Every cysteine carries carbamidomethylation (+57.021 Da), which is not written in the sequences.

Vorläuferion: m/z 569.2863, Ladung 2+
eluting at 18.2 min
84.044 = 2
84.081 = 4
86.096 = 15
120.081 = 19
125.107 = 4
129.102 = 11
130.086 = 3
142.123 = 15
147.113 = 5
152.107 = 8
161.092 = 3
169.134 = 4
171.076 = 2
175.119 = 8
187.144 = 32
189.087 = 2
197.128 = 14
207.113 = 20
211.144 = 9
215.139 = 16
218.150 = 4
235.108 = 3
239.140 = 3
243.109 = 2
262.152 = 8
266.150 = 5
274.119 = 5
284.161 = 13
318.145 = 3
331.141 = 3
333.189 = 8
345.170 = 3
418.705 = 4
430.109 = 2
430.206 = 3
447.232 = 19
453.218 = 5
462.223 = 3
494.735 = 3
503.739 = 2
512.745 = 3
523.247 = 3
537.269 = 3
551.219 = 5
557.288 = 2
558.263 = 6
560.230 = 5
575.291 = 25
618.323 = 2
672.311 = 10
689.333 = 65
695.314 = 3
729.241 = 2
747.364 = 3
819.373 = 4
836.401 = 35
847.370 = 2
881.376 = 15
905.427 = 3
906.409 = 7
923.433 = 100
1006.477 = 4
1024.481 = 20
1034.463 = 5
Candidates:
#1 LTSFNQNASR: 99%
Calculated mass: 1136.5574 Da; Intensity explained: 78%; Bonds covered: 9 of 9; Source protein: C-terminal processing peptidase (KIW84_063777, A0A9D4WAS5); Residues: 337-346; Organism: Pisum sativum
Peak assignments:
84.044,imm(Q-NH3)
86.096,imm(L/I)
120.081,imm(F)
161.092,internal TS-CO
171.076,internal TS-H2O
175.119,y1
187.144,a2
189.087,internal TS
197.128,b2-H2O
207.113,internal SF-CO
215.139,b2
235.108,internal SF
243.109,internal NQ
262.152,y2
284.161,b3-H2O
333.189,y3
345.170,y6++
418.705,y7++
430.206,y4-NH3
447.232,y4
453.218,y8-H2O++
462.223,y8++
503.739,y9-H2O++
512.745,y9++
558.263,y5-NH3
575.291,y5
672.311,y6-NH3
689.333,y6
819.373,y7-NH3
836.401,y7
905.427,y8-H2O
906.409,y8-NH3
923.433,y8
1006.477,y9-H2O
1024.481,y9

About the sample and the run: The biological source of the sample is Lathyrus oleraceus. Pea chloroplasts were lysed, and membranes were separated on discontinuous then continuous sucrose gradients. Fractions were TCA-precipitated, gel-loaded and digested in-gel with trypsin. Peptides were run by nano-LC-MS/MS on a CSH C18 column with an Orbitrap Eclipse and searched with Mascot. The proteins had been digested by trypsin. Data were collected on Orbitrap Eclipse.